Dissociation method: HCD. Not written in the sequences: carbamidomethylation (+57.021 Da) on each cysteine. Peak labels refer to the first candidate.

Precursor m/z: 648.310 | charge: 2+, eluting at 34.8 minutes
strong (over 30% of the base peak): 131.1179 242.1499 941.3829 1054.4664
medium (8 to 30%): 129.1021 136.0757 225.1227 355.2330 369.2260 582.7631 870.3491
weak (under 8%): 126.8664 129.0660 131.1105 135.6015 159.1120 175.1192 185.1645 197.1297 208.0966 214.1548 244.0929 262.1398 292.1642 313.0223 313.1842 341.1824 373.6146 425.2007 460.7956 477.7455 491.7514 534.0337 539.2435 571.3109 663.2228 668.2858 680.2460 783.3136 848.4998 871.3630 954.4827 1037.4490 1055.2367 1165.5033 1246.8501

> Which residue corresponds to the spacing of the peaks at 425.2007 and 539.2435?
The step is 114.0428; asparagine (N) has residue mass 114.0429 and matches it.

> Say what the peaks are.
y2 +KD at 262.14 | y3 +Y at 425.20 | y4 +N at 539.24 | y5 +E at 668.29 | y6 +D at 783.31 | y7 +S at 870.35 | y8 +A at 941.38 | y9 +I at 1054.47 | b2 +LQ at 242.15 | b3 +I at 355.23 | y9-17 at 1037.45 | y10-17 at 1165.50 | y10-18(2+) at 582.76 | b2-17 at 225.12 | a2 at 214.15 | internal-EN at 244.09 | internal-YK at 292.16 | internal-QIA at 313.18 | imm(Y) at 136.08

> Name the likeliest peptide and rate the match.
LQIASDENYKD
Confidence: almost certain, 99%

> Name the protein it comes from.
Spectrin alpha chain, non-erythrocytic 1 (SPTAN1, Q13813), residues 64 to 74.

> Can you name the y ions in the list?
y2, y3, y4, y5, y6, y7, y8 and y9.

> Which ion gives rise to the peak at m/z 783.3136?
mz=783.3136; ion=y6; description=the last 6 residues (DENYKD), charge 1+